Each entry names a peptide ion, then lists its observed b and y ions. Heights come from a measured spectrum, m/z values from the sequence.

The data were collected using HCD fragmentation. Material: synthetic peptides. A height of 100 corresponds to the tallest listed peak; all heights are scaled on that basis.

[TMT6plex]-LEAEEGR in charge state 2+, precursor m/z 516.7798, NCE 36
- 175.119 (57) = y1
- 232.140 (100) = y2
- 343.254 (10) = b1
- 361.183 (41) = y3
- 472.297 (42) = b2
- 543.334 (38) = b3
- 561.263 (31) = y5
- 672.377 (87) = b4
- 690.305 (36) = y6
- 801.419 (61) = b5
- 858.441 (29) = b6

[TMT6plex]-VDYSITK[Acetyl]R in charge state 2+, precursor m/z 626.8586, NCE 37
- 175.119 (100) = y1
- 329.239 (36) = b1
- 345.224 (11) = y2
- 444.266 (91) = b2
- 446.272 (10) = y3
- 559.356 (6) = y4
- 607.329 (20) = b3
- 646.388 (13) = y5
- 694.361 (50) = b4
- 807.445 (23) = b5
- 809.452 (65) = y6
- 908.493 (16) = b6
- 924.479 (28) = y7
- 1078.598 (8) = b7

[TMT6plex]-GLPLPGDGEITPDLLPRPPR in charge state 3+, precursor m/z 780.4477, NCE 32
- 175.119 (9) = y1
- 287.192 (11) = b1
- 311.693 (13) = y5++
- 368.235 (5) = y6++
- 369.224 (19) = y3
- 400.276 (55) = b2
- 424.777 (97) = y7++
- 497.328 (4) = b3
- 530.817 (27) = y9++
- 581.341 (15) = y10++
- 610.413 (72) = b4
- 622.378 (13) = y5
- 637.883 (25) = y11++
- 730.915 (100) = y13++
- 735.462 (3) = y6
- 764.487 (5) = b6
- 788.428 (4) = y14++
- 816.939 (2) = y15++
- 848.547 (11) = y7
- 865.465 (38) = y16++
- 879.514 (42) = b7
- 922.007 (4) = y17++
- 936.535 (5) = b8
- 963.573 (2) = y8
- 970.534 (66) = y18++
- 986.059 (17) = b17++
- 1027.076 (4) = y19++
- 1060.626 (27) = y9
- 1065.578 (34) = b9
- 1083.112 (7) = b19++
- 1161.674 (5) = y10
- 1178.662 (10) = b10
- 1274.758 (2) = y11
- 1279.710 (10) = b11
- 1491.789 (16) = b13
- 1604.873 (2) = b14

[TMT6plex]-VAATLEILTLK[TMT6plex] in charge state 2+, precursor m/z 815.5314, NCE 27
- 329.239 (83) = b1
- 376.276 (100) = y1
- 400.276 (48) = b2
- 471.313 (51) = b3
- 489.360 (45) = y2
- 572.361 (34) = b4
- 590.407 (63) = y3
- 685.445 (41) = b5
- 703.492 (56) = y4
- 927.571 (51) = b7
- 945.618 (43) = y6
- 1040.655 (39) = b8
- 1058.702 (21) = y7
- 1141.703 (22) = b9
- 1159.750 (25) = y8
- 1230.787 (16) = y9
- 1254.787 (6) = b10
- 1301.824 (37) = y10

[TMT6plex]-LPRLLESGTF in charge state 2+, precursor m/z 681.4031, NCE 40
- 166.086 (71) = y1
- 267.134 (36) = y2
- 324.155 (3) = y3
- 343.254 (96) = b1
- 411.187 (1) = y4
- 411.792 (13) = b5++
- 440.307 (3) = b2
- 476.313 (38) = b6++
- 519.829 (15) = b7++
- 540.230 (1) = y5
- 548.340 (24) = b8++
- 596.408 (6) = b3
- 598.864 (20) = b9++
- 653.314 (1) = y6
- 709.492 (3) = b4
- 822.576 (4) = b5
- 922.499 (3) = y8
- 951.619 (13) = b6
- 1019.552 (100) = y9
- 1038.651 (6) = b7
- 1095.672 (12) = b8
- 1196.720 (2) = b9

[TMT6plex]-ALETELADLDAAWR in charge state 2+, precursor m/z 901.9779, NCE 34
- 175.119 (25) = y1
- 301.207 (41) = b1
- 361.198 (5) = y2
- 414.291 (25) = b2
- 432.235 (6) = y3
- 503.272 (100) = y4
- 543.334 (30) = b3
- 618.299 (5) = y5
- 644.382 (11) = b4
- 731.383 (49) = y6
- 773.424 (27) = b5
- 846.410 (7) = y7
- 886.508 (17) = b6
- 917.448 (9) = y8
- 957.545 (11) = b7
- 1030.532 (9) = y9
- 1072.572 (31) = b8
- 1159.574 (5) = y10
- 1185.656 (3) = b9
- 1260.622 (13) = y11
- 1300.683 (21) = b10
- 1371.720 (5) = b11
- 1389.664 (7) = y12
- 1442.758 (4) = b12
- 1502.749 (7) = y13
- 1628.837 (1) = b13

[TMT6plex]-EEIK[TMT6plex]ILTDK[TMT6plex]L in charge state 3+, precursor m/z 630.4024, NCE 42
- 132.102 (1) = y1
- 359.213 (39) = b1
- 466.305 (7) = y6++
- 479.802 (58) = b4++
- 488.255 (69) = b2
- 489.360 (100) = y2
- 536.344 (42) = b5++
- 592.886 (27) = b6++
- 601.339 (27) = b3
- 604.387 (18) = y3
- 643.410 (11) = b7++
- 644.934 (14) = y7++
- 700.924 (59) = b8++
- 705.434 (48) = y4
- 765.997 (14) = y9++
- 818.518 (41) = y5
- 931.603 (19) = y6
- 958.597 (10) = b4
- 1071.681 (6) = b5
- 1184.766 (4) = b6

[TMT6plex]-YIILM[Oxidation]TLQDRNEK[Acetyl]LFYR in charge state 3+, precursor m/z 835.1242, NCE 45
- 175.119 (56) = y1
- 338.182 (12) = y2
- 393.234 (100) = b1
- 485.251 (15) = y3
- 506.318 (86) = b2
- 584.317 (9) = y8++
- 598.335 (13) = y4
- 619.402 (51) = b3
- 732.486 (20) = b4
- 762.402 (6) = y11++
- 768.440 (13) = y5
- 897.483 (5) = y6
- 1011.526 (8) = y7

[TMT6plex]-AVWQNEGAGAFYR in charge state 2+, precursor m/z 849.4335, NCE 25
- 175.119 (32) = y1
- 301.207 (77) = b1
- 338.182 (10) = y2
- 400.276 (100) = b2
- 485.251 (7) = y3
- 586.355 (39) = b3
- 613.309 (12) = y5
- 684.346 (4) = y6
- 714.414 (30) = b4
- 741.368 (54) = y7
- 828.457 (30) = b5
- 870.410 (14) = y8
- 957.499 (48) = b6
- 984.453 (34) = y9
- 1014.521 (12) = b7
- 1085.558 (15) = b8
- 1112.512 (38) = y10
- 1142.579 (11) = b9
- 1213.616 (30) = b10
- 1298.591 (90) = y11
- 1360.685 (18) = b11
- 1397.660 (48) = y12
- 1523.748 (18) = b12

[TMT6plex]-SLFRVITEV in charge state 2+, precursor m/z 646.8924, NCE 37
- 118.086 (6) = y1
- 247.129 (5) = y2
- 317.202 (26) = b1
- 348.177 (10) = y3
- 358.719 (6) = y6++
- 367.232 (57) = b4++
- 416.766 (12) = b5++
- 430.286 (40) = b2
- 473.308 (15) = b6++
- 523.832 (21) = b7++
- 577.355 (25) = b3
- 588.353 (100) = b8++
- 716.430 (85) = y6
- 733.456 (7) = b4
- 832.524 (3) = b5
- 863.499 (9) = y7
- 976.583 (13) = y8
- 1046.656 (3) = b7

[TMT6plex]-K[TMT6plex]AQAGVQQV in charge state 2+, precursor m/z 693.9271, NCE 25
- 246.145 (9) = y2
- 374.203 (9) = y3
- 429.284 (4) = b4++
- 507.329 (15) = b6++
- 571.358 (54) = b7++
- 587.428 (5) = b1
- 601.330 (4) = y6
- 635.388 (100) = b8++
- 658.465 (3) = b2
- 786.524 (4) = b3
- 857.561 (4) = b4
- 914.582 (2) = b5
- 1013.651 (15) = b6
- 1141.709 (11) = b7

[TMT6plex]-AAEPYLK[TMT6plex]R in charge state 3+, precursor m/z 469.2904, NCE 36
- 175.119 (72) = y1
- 266.692 (4) = y2++
- 301.207 (11) = b1
- 323.234 (3) = y3++
- 372.244 (24) = b2
- 453.292 (100) = y5++
- 501.287 (79) = b3
- 517.813 (2) = y6++
- 553.332 (12) = y7++
- 598.340 (8) = b4
- 616.376 (23) = b7++
- 761.403 (14) = b5
- 874.487 (4) = b6
- 905.577 (8) = y5